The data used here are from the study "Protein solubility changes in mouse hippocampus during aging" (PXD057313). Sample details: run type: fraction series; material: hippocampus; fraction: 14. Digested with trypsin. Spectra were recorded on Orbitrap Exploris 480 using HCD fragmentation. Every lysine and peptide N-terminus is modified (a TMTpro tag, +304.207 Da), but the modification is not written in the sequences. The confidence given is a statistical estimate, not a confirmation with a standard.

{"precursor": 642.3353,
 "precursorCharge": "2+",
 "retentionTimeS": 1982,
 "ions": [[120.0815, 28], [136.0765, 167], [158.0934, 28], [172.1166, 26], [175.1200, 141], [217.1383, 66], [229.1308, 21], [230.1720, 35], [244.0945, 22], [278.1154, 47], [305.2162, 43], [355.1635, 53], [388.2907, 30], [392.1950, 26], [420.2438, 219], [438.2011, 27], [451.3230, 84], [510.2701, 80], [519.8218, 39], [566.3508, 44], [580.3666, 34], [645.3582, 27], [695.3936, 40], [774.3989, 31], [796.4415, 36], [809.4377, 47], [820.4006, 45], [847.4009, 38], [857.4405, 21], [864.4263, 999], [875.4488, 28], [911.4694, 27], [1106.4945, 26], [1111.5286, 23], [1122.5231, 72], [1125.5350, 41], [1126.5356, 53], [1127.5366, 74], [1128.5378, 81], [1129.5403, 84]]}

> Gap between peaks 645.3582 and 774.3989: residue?
The gap is 129.0407, which matches glutamate (E), residue mass 129.0426.

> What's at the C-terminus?
It is arginine (R).

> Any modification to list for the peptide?
No reportable modification.

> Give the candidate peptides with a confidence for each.
DPGAETYAR (98%)

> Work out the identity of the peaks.
| m/z | ion |
|---|---|
| 136.0765 | immonium Y |
| 158.0934 | y1-NH3 |
| 175.1200 | y1 |
| 229.1308 | y2-NH3 |
| 305.2162 | whole tag |
| 355.1635 | PGAE internal |
| 392.1950 | y3-NH3 |
| 420.2438 | b1 |
| 510.2701 | y4 |
| 645.3582 | b4 |
| 774.3989 | b5 |
| 847.4009 | y8-NH3 |
| 857.4405 | b6-H2O |
| 864.4263 | y8 |
| 875.4488 | b6 |

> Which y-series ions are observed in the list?
y1, y4 and y8.